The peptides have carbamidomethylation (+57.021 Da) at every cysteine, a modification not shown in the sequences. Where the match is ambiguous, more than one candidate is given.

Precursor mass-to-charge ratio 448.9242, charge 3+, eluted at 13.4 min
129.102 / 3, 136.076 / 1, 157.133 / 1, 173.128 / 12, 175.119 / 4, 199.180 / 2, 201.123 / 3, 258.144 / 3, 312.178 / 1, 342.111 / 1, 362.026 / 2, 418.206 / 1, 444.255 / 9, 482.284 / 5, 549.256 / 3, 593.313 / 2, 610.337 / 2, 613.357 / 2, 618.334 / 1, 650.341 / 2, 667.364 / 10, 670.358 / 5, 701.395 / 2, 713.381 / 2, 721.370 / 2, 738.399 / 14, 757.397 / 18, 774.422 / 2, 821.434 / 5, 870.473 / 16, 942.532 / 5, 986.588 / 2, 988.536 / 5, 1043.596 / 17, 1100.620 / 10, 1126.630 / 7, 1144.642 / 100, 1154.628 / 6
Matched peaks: {"y1": 175.119, "y4": 444.255, "y7": 774.422, "y10": 1043.596, "y11": 1144.642, "b2": 201.123, "y6-NH3": 670.358, "y7-NH3": 757.397, "y8-NH3": 870.473, "y11-H2O": 1126.630, "y12-H2O²⁺": 613.357, "a2": 173.128, "internal VTG": 258.144}
First choice: TVTGVLSSRPTAR
Chance of being right: 99%
Alternative assignments: -
Modified residues: none | Chemical formula: C56H101N19O19 | Explained intensity: 68% | Bond coverage: 5 of 12 | Protein: ABC transporter domain-containing protein (CHLRE_11g467781v5, A0A2K3D802) | Location: 53-65 | Measured neutral mass: 1343.751 Da
Probable second peptide in the scan: LLETM[Oxidation]AGQGLHR [z=3] - y2 312.178, y4 482.284, y5 610.337, y6 667.364, y7 738.399

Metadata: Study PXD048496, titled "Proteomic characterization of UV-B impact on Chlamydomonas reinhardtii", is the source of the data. Sampled organism(s): Chlamydomonas reinhardtii. Sample conditions: material: cells, membrane-enriched pellet; treatment: UV-B; time: 16 h; medium: High Salt Medium. Digestion of the proteins employed trypsin. Spectrometer: Q Exactive HF.